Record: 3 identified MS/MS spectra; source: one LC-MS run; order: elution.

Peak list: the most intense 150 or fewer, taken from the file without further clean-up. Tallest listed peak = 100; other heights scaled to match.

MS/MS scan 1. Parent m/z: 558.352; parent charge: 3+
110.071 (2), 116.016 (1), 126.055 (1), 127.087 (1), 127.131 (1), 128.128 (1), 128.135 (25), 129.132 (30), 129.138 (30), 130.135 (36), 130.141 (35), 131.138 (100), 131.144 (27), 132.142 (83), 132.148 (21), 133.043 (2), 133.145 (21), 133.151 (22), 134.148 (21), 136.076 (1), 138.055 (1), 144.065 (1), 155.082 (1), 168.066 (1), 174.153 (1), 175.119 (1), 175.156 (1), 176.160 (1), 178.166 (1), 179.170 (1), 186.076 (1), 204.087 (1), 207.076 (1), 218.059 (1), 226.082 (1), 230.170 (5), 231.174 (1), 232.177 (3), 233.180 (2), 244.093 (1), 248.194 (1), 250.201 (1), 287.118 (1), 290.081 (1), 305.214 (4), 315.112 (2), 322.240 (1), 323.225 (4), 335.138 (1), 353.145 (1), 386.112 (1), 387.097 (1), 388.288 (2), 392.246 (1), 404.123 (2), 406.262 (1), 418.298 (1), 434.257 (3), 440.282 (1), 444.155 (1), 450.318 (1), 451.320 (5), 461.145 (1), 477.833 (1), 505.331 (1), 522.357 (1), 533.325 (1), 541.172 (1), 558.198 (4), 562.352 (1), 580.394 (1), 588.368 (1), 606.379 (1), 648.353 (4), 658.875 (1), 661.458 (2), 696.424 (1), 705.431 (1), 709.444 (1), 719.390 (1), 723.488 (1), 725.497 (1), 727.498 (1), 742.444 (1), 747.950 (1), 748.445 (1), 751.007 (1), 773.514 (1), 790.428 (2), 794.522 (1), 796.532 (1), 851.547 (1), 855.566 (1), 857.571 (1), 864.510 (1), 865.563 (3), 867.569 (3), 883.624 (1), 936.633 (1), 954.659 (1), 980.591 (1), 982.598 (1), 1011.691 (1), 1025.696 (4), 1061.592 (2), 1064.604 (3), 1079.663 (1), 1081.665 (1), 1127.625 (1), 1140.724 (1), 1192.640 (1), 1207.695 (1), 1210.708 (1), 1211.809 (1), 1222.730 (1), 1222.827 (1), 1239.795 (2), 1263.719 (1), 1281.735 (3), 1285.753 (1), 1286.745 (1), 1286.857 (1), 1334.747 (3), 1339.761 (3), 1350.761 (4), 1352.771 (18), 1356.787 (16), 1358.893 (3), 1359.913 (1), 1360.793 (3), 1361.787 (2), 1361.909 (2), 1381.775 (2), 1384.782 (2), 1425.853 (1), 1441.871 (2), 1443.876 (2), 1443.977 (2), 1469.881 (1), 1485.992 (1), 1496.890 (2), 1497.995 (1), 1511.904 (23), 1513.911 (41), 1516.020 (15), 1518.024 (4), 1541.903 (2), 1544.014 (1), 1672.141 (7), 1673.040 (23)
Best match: [TMTpro]-EVDAAK[TMTpro]K[TMTpro]
Confidence in the match: 90%
Also possible: nothing close
Calculated mass: 1672.0341 Da
Matched intensity: 67%
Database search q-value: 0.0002
Peak assignments: reporter at 127.131; reporter at 128.128; reporter at 128.135; reporter at 129.132; reporter at 129.138; reporter at 130.135; reporter at 130.141; reporter at 131.138; reporter at 131.144; reporter at 132.142; reporter at 132.148; reporter at 133.145; reporter at 133.151; reporter at 134.148; whole tag at 305.214; a1+ at 406.262; b1+ at 434.257; y1+ at 451.320; y3++ at 477.833; a2+ at 505.331; b2+ at 533.325; y5-NH3++ at 562.352; b3+ at 648.353; b4+ at 719.390; b5+ at 790.428; y2+ at 883.624; y3+ at 954.659; y4+ at 1025.696; y5+ at 1140.724; b6+ at 1222.730; y6+ at 1239.795; parent+ at 1673.040

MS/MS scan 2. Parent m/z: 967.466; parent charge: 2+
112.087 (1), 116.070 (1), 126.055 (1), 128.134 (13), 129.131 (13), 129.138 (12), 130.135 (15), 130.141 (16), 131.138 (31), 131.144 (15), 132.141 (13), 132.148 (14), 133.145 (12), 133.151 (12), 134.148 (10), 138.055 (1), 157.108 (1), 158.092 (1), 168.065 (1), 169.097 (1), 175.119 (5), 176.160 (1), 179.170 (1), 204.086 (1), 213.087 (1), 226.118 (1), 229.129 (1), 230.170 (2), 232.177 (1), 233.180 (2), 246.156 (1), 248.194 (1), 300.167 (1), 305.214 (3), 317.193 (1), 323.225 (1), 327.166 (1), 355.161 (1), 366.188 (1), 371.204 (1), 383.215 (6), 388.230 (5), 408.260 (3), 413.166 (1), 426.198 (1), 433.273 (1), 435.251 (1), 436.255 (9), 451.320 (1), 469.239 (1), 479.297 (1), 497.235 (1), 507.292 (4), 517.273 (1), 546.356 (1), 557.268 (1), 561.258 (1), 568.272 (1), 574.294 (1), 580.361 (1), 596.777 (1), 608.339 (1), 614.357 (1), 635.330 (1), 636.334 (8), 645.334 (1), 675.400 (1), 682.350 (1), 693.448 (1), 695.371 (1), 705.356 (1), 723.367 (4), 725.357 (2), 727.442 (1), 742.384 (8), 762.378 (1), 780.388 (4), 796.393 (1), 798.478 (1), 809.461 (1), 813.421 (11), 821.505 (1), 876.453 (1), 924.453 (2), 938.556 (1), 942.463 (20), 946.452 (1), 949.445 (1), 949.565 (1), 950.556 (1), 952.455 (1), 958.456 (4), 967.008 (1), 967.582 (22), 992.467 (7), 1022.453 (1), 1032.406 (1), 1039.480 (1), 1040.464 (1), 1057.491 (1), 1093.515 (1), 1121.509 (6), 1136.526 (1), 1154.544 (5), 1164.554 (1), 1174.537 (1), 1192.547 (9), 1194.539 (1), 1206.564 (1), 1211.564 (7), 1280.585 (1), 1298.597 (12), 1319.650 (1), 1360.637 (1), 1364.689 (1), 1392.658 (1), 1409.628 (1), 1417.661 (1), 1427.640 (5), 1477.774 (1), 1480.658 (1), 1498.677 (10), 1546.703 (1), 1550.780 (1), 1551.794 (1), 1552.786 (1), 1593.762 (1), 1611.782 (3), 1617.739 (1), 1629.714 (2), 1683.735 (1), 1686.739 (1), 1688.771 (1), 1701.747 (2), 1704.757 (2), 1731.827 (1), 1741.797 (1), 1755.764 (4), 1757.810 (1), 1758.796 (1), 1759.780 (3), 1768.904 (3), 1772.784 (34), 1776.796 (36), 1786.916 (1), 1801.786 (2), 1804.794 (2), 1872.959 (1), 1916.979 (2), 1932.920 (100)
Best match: [TMTpro]-MAESGPDEAPAGEAAAR
Confidence in the match: 99%
Also possible: nothing close
Calculated mass: 1932.9172 Da
Matched intensity: 58%
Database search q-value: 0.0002
Peak assignments: immonium R-NH3 at 112.087; reporter at 128.134; reporter at 129.131; reporter at 129.138; reporter at 130.135; reporter at 130.141; reporter at 131.138; reporter at 131.144; reporter at 132.141; reporter at 132.148; reporter at 133.145; reporter at 133.151; reporter at 134.148; y1-H2O+ at 157.108; y1-NH3+ at 158.092; int AP at 169.097; y1+ at 175.119; int PD at 213.087; int PAG at 226.118; y2-NH3+ at 229.129; y2+ at 246.156; y3-NH3+ at 300.167; whole tag at 305.214; y3+ at 317.193; int PAGE at 355.161; y4-NH3+ at 371.204; y4+ at 388.230; a1+ at 408.260; int PDEA at 413.166; int PAGEA at 426.198; b1+ at 436.255; a2+ at 479.297; int PAGEAA at 497.235; b2+ at 507.292; y5+ at 517.273; y6-NH3+ at 557.268; y6+ at 574.294; a3+ at 608.339; b3+ at 636.334; y7+ at 645.334; a4+ at 695.371; b4-H2O+ at 705.356; b4+ at 723.367; y8-NH3+ at 725.357; y8+ at 742.384; b5-H2O+ at 762.378; b5+ at 780.388; y9-NH3+ at 796.393; y9+ at 813.421; y10-H2O+ at 924.453; y10+ at 942.463; parent-H2O++ at 958.456; b7+ at 992.467; y11-H2O+ at 1039.480; y11-NH3+ at 1040.464; y11+ at 1057.491; a8+ at 1093.515; b8+ at 1121.509; y12-H2O+ at 1136.526; y12+ at 1154.544; a9+ at 1164.554; b9-H2O+ at 1174.537; b9+ at 1192.547; y13-NH3+ at 1194.539; y13+ at 1211.564; y14-H2O+ at 1280.585; y14+ at 1298.597; b11+ at 1360.637; y15-H2O+ at 1409.628; b12+ at 1417.661; y15+ at 1427.640; y16-H2O+ at 1480.658; y16+ at 1498.677; b13+ at 1546.703; b14+ at 1617.739; b15+ at 1688.771; b16-H2O+ at 1741.797

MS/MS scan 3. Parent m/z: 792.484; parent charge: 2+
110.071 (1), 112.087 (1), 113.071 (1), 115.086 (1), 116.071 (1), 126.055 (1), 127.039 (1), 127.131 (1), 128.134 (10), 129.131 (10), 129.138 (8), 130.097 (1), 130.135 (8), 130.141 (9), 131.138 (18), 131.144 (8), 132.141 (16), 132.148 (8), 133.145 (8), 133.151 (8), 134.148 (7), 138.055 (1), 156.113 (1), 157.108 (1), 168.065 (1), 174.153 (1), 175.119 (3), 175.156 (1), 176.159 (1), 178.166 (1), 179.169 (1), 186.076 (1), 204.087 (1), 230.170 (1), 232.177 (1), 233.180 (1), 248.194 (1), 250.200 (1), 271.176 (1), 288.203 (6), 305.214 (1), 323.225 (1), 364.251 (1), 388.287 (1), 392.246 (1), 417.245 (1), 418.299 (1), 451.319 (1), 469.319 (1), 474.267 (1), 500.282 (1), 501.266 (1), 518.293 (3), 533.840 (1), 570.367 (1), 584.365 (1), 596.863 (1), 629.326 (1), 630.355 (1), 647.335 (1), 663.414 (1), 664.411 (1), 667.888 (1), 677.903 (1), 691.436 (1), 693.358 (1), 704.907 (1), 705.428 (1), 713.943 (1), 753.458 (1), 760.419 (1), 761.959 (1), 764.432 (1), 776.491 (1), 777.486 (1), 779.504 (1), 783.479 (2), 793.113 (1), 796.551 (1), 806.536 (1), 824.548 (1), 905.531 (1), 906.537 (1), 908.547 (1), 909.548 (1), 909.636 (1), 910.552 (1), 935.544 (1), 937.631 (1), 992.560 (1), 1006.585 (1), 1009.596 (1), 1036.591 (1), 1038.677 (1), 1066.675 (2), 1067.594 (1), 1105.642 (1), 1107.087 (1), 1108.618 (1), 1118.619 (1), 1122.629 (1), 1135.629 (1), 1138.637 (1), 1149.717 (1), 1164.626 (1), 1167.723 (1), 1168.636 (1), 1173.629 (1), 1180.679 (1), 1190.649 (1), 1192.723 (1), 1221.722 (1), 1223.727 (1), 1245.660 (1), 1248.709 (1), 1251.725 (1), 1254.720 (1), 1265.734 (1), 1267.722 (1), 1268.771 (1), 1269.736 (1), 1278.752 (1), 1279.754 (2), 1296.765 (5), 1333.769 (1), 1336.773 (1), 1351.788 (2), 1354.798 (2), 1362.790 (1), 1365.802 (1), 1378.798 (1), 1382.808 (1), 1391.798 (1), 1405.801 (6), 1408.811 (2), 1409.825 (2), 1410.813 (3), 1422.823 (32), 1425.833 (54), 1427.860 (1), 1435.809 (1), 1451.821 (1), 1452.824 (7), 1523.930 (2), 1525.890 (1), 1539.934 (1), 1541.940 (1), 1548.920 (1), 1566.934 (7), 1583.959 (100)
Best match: [TMTpro]-SK[TMTpro]IETELR
Confidence in the match: 90%
Also possible: nothing close
Calculated mass: 1582.9540 Da
Matched intensity: 62%
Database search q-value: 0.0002
Peak assignments: immonium R-NH3 at 112.087; reporter at 127.131; reporter at 128.134; reporter at 129.131; reporter at 129.138; reporter at 130.135; reporter at 130.141; reporter at 131.138; reporter at 131.144; reporter at 132.141; reporter at 132.148; reporter at 133.145; reporter at 133.151; reporter at 134.148; y1-H2O+ at 157.108; y1+ at 175.119; y2-NH3+ at 271.176; y2+ at 288.203; whole tag at 305.214; a1+ at 364.251; b1+ at 392.246; y3+ at 417.245; y4-H2O+ at 500.282; y4-NH3+ at 501.266; y4+ at 518.293; b4++ at 533.840; b5++ at 584.365; y7++ at 596.863; y5-H2O+ at 629.326; y5+ at 647.335; b7++ at 705.428; y6+ at 760.419; parent-H2O++ at 783.479; a2+ at 796.551; b2-H2O+ at 806.536; b2+ at 824.548; a3+ at 909.636; b3+ at 937.631; a4+ at 1038.677; b4+ at 1066.675; b5-H2O+ at 1149.717; b5+ at 1167.723; y7+ at 1192.723; a6+ at 1268.771; b6-H2O+ at 1278.752; b6+ at 1296.765; parent+ at 1583.959

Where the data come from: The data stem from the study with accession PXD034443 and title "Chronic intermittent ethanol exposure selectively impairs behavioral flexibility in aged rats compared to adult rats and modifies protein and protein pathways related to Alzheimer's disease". In terms of species, the sample is from Rattus norvegicus. Conditions of this sample: material: hippocampus; time: aged (70 weeks old at start); tmt mix: ethanol gavage and water gavage rats; fraction: 4. The protein sample was treated with trypsin for digestion. MS instrument: Q Exactive HF.